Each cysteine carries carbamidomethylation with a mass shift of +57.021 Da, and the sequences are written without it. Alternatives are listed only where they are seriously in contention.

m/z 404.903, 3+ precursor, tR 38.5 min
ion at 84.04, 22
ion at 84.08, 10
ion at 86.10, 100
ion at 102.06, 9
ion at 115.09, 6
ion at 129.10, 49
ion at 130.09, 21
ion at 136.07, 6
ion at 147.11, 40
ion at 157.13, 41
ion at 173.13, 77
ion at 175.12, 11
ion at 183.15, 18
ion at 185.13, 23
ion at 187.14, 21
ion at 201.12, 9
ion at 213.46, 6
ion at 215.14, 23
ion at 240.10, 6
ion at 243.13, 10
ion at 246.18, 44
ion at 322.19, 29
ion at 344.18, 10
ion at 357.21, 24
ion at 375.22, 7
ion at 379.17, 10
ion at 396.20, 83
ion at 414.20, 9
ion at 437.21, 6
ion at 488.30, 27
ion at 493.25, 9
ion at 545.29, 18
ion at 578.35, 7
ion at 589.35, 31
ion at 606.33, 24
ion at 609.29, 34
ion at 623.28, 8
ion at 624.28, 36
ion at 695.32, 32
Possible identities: {"EQRPITLEVK": "near certain"}
PTMs: none; Elemental formula: C53H93N15O17; Explained intensity: 59%; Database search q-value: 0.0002; Observed mass: 1211.687 Da
Fragment assignments: 84.04 [immonium E-H2O]; 84.08 [immonium K-NH3]; 86.10 [immonium L/I]; 102.06 [a1]; 129.10 [y1-H2O]; 130.09 [y1-NH3]; 147.11 [y1]; 187.14 [internal IT-CO]; 215.14 [internal IT]; 240.10 [b2-H2O]; 246.18 [y2]; 344.18 [internal TLE]; 357.21 [y3-H2O]; 375.22 [y3]; 396.20 [b3-H2O]; 414.20 [b3]; 488.30 [y4]; 493.25 [b4-H2O]; 589.35 [y5]; 606.33 [b5-H2O]

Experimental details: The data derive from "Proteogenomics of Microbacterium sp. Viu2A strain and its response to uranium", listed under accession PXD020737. Sampled organism(s): Microbacterium sp. Experimental condition: strain: Viu2A. Digestion: trypsin. Data acquired on Q Exactive HF.